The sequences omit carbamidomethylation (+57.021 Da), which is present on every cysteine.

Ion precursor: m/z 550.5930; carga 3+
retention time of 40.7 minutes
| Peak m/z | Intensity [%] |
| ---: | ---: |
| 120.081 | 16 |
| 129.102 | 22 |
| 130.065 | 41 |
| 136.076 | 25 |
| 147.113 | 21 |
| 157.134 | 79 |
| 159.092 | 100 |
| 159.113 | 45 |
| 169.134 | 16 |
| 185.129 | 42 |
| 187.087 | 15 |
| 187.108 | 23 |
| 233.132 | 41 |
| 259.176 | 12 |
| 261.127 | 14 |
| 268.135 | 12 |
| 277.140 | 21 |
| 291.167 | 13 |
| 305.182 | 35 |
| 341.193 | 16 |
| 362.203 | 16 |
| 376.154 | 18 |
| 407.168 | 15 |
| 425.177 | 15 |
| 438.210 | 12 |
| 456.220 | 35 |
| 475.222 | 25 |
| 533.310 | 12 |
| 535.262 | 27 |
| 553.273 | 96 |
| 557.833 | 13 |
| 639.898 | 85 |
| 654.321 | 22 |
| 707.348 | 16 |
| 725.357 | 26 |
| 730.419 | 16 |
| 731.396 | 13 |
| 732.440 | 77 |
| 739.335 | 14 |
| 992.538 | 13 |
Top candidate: M[Oxidation]IDVYTWATPN[Deamidated]GHK
Match confidence: 95%
Theoretical neutral mass: 1648.7555 Da
Share of listed intensity explained: 46%
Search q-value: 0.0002
Organism: Cupriavidus necator
Observed mass: 1648.757 Da
Order not fixed by the main ion series: M1-I2, Y5-T6, G12-H13
Peak labels: y_1-H2O (129.102); immonium Y (136.076); y_1 (147.113); immonium W (159.092); a_2 (233.132); b_2 (261.127); y_5^2 (277.140); y_3 (341.193); b_3 (376.154); internal PN[Deamidated]GH (407.168); y_4-H2O (438.210); y_4 (456.220); b_4 (475.222); y_5 (553.273); y_6 (654.321); y_7-H2O (707.348); y_7 (725.357); b_6 (739.335)

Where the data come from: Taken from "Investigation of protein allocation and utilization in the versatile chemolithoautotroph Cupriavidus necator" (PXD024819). Sampled organism(s): Cupriavidus necator H16. Bead-beating lysis in urea/TEAB, DTT reduction, chloroacetamide alkylation, Lys-C and trypsin digestion, SPE cleanup; nanoLC C18 (50 cm) 90 min gradient on Q Exactive HF, data-dependent top-8 acquisition, label-free. Peptides were produced with trypsin as the protease. The peptide ions were fragmented by HCD; the mass spectrometer was Q Exactive HF.